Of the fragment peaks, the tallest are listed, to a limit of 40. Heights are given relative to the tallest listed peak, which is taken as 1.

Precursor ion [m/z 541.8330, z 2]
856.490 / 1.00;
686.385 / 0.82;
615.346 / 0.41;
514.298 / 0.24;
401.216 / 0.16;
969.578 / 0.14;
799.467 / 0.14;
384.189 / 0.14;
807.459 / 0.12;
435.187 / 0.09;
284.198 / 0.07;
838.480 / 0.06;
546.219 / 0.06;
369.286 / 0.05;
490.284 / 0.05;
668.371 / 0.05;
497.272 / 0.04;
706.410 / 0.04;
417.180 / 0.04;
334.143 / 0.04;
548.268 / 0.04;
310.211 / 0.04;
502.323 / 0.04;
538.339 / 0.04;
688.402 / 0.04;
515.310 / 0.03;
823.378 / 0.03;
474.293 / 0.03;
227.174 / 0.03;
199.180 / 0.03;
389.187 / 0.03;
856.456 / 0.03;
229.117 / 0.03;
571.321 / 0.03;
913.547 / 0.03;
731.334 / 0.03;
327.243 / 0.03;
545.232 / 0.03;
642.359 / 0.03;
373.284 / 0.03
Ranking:
  LLGLATLPER, very strong, 99%
Monoisotopic mass: 1081.6495 Da
Matched intensity: 76%
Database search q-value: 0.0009
Source protein: Glucagon receptor (GCGR, P47871)
Protein positions: 252-261
Observed mass: 1081.651 Da
Order taken from the database: P8-R10
Annotation:
  401.216 y3
  514.298 y4
  615.346 y5
  686.385 y6
  799.467 y7
  856.490 y8
  969.578 y9
  227.174 b2
  284.198 b3
  384.189 y3-17
  497.272 y4-17
  668.371 y6-18
  838.480 y8-18
  199.180 a2

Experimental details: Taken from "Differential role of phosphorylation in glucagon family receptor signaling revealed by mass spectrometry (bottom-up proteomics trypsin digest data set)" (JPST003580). Biological source: Homo sapiens. FreeStyle 293-F lysates; anti-FLAG (or streptavidin) enrichment on AssayMap Bravo; reduction, alkylation, trypsin/Lys-C digest; nanoElute C18 80 min gradient on timsTOF Pro, DDA-PASEF and DIA-PASEF; Mascot search and Skyline quantification. Experimental condition: strain: FreeStyle 293-F; material: cells; treatment: vehicle (DMSO); time: 10 min. For digestion, trypsin was used.